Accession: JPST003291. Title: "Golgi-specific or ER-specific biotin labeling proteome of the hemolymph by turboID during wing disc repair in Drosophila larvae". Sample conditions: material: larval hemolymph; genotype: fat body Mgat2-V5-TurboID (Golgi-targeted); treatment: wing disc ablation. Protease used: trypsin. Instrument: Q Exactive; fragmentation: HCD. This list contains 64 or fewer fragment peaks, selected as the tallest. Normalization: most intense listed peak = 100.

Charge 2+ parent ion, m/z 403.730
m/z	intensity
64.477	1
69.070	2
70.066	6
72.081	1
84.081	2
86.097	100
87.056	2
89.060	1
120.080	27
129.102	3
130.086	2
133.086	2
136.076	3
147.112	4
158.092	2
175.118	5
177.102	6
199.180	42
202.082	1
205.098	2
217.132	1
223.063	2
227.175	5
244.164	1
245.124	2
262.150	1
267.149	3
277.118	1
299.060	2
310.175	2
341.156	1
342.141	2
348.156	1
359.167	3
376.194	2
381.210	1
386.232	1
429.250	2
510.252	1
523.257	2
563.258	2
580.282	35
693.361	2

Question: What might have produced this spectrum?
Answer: LIGFNSR
Certainty: 99%
Competing matches: -

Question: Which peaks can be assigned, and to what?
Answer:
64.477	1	none
69.070	2	none
70.066	6	none
72.081	1	none
84.081	2	none
86.097	100	immonium L/I
87.056	2	immonium N
89.060	1	none
120.080	27	immonium F
129.102	3	none
130.086	2	none
133.086	2	none
136.076	3	none
147.112	4	none
158.092	2	y1-NH3
175.118	5	y1
177.102	6	internal GF-CO
199.180	42	a2
202.082	1	internal NS
205.098	2	internal GF
217.132	1	none
223.063	2	none
227.175	5	b2
244.164	1	none
245.124	2	y2-NH3
262.150	1	y2
267.149	3	none
277.118	1	none
299.060	2	none
310.175	2	none
341.156	1	none
342.141	2	none
348.156	1	none
359.167	3	y3-NH3
376.194	2	y3
381.210	1	none
386.232	1	none
429.250	2	none
510.252	1	none
523.257	2	y4
563.258	2	y5-NH3
580.282	35	y5
693.361	2	y6

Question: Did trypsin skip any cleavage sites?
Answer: Missed cleavages: none.

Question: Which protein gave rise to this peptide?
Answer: Apolipophorins (apolpp, Q9V496), residues 3243 to 3249; the same sequence is also encoded elsewhere (other genes: 1).

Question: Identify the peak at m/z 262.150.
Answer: The ion y2 accounts for m/z 262.150: the last 2 residues (SR), charge 1+.

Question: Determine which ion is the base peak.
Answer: For m/z 86.097, the assignment is immonium L/I: the immonium ion of leucine or isoleucine.